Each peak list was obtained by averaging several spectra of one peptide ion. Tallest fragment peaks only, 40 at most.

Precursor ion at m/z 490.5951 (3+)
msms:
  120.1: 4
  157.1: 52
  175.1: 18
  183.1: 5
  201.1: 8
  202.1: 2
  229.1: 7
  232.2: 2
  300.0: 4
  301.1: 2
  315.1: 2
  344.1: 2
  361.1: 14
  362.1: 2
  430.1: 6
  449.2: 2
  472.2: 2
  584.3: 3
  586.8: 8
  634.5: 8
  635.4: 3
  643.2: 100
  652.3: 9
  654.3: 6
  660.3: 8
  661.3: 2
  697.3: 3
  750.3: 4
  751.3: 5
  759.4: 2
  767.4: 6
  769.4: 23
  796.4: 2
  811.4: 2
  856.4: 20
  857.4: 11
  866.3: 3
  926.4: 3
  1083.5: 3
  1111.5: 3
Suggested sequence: ALDASRPVAVEGER
Match probability: 99%
PTMs: none | Cleavages seen: 8 of 13 | Order not fixed by the main ion series: A1-L2, A4-R6, A9-E11
Assignments:
y12^2+	643.2
y1-H2O or a2	157.1
y8	856.4
y1	175.1
y3	361.1
y8 isotope	857.4
y12-H2O^2+	634.5
y6	660.3
b3	300.0
b12^2+	584.3
y3-NH3	344.1
y4-H2O	472.2
y7	759.4
y3 isotope	362.1
y6 isotope	661.3

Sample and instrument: organism=Zea mays. The peptide ions were fragmented by HCD. MS2 resolution: low (0.5 m/z tolerance).